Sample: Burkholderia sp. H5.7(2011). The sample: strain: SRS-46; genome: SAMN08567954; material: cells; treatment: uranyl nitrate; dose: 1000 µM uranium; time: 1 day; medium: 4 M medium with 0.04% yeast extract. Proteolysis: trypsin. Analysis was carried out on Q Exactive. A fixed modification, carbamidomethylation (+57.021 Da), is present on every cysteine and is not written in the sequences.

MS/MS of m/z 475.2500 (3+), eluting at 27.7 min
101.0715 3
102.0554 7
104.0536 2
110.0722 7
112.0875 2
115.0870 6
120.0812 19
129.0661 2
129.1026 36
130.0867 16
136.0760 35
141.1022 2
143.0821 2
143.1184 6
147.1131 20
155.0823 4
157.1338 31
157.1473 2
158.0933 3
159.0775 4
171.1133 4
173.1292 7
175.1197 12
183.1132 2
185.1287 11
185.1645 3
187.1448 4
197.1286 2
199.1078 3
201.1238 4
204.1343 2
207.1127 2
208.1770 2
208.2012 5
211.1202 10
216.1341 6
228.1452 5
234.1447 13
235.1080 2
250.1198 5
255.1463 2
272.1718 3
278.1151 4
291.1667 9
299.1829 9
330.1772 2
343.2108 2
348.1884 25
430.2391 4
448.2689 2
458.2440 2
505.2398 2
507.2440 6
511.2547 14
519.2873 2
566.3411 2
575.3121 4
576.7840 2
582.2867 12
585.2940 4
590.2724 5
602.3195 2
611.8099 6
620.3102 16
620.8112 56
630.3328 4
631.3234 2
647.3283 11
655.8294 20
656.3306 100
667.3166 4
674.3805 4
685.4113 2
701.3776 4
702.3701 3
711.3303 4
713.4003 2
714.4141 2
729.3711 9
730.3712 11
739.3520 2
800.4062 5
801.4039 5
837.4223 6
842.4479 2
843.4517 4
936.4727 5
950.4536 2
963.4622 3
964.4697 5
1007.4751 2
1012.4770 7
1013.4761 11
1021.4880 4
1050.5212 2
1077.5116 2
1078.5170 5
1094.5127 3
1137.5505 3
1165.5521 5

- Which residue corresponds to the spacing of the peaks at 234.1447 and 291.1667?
  The separation is 57.0220, consistent with glycine (G) at residue mass 57.0215.

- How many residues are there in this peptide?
  14 residues in total.

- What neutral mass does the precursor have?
  Subtract 1.00728 from the m/z and multiply the result by 3: 1422.728 Da.

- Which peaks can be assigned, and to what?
  129.10 is y1-18, 136.08 is imm Y, 157.13 is a2, 348.19 is y4, 147.11 is y1, 655.83 is y13^2, 120.08 is imm F, 620.31 is y12^2, 130.09 is y1-17, 511.25 is y5, 234.14 is y2, 582.29 is y6, 185.13 is b2, 291.17 is y3, 299.18 is int. AAR, 102.06 is imm E, 1012.48 is y10, 216.13 is y2-18, 711.33 is y7, 278.12 is int. YGG, 330.18 is y4-18, 842.45 is b8, 112.09 is imm R-17, 566.34 is b6

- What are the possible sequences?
  LAARPGFEAYGGSK [high, 99%]

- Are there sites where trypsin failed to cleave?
  The peptide contains none.

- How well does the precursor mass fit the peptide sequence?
  Against the calculated m/z of 475.2491, the error is +1.8 ppm.

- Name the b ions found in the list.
  b2, b6 and b8.

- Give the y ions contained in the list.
  y1, y2, y3, y4, y5, y6, y7, y10, y12 and y13.